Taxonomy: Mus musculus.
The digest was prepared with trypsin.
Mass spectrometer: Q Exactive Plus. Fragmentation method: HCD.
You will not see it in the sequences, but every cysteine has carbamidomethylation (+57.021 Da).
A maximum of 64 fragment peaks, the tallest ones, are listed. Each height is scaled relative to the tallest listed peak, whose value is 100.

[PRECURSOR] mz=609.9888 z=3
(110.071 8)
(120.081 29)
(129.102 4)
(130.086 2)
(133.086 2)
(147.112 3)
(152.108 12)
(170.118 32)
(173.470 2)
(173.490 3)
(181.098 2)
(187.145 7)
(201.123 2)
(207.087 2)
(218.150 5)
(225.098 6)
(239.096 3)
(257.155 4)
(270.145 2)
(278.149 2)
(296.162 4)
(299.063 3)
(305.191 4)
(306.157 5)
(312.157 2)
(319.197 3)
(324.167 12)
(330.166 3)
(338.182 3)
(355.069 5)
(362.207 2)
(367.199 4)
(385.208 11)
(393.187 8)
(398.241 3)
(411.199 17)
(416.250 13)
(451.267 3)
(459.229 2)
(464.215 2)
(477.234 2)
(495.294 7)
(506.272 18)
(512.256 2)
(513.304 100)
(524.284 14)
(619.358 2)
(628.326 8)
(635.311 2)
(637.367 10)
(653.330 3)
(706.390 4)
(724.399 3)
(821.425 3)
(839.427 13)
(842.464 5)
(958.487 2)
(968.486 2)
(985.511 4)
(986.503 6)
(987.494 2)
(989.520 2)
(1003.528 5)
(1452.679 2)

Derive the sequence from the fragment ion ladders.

The precursor is at m/z 609.9888, its charge is 3+, and its neutral mass is 1826.945 Da.

With water plus a proton (19.018) as the starting point, the y ladder from the C-terminus reads:
y1 147.112: +128.094 = K
y2 218.150: +71.038 = A
y3 319.197: +101.047 = T
y4 416.250: +97.053 = P
y5 513.304: +97.054 = P
y6 628.326: +115.022 = D
y? 842.464: +214.138 = a gap, perhaps L/I + T
y? 989.520: +147.056 = F
MH+ - last y ion: 838.43 = a gap that this step does not resolve

b-ion series, N-terminus onward, starting at 1.007 (a proton):
b? 324.167: +323.160 = a gap that this step does not resolve
b? 411.199: +87.032 = S
b? 524.284: +113.085 = L/I
b? 637.367: +113.083 = L/I
b? 724.399: +87.032 = S
b? 839.427: +115.028 = D
b? 986.503: +147.076 = F

These singly charged ions give only part of the sequence: [323.160]SLLSDF[214.138]DPPTAK. L = Leu or Ile.

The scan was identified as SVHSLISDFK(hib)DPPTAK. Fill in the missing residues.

Gap 323.160 -> SVH (323.159)
Gap 214.138 -> K(hib) (214.132)
Calculated mass 1826.941 Da; observed 1826.945 Da.

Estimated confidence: 90%
Interpreted peaks: 110.07 immonium H, 120.08 immonium F, 129.10 y1-H2O+, 130.09 y1-NH3+, 147.11 y1+, 201.12 y2-NH3+, 207.09 int(HS-H2O), 218.15 y2+, 225.10 int(HS), 257.16 y5++, 270.15 int(PTA), 278.15 int(PPT-H2O), 296.16 int(PPT), 306.16 b3-H2O+, 319.20 y3+, 324.17 b3+, 330.17 int(K(hib)D), 338.18 int(HSL), 362.21 int(FK(hib)), 367.20 int(PPTA), 393.19 b4-H2O+, 398.24 y4-H2O+, 411.20 b4+, 416.25 y4+, 451.27 int(HSLI), 477.23 int(DFK(hib)), 495.29 y5-H2O+, 506.27 b5-H2O+, 513.30 y5+, 524.28 b5+, 619.36 b6-H2O+, 628.33 y6+, 637.37 b6+, 706.39 b7-H2O+, 724.40 b7+, 821.43 y14++, 839.43 b8+, 842.46 y7+, 968.49 b9-H2O+, 986.50 b9+, 989.52 y8+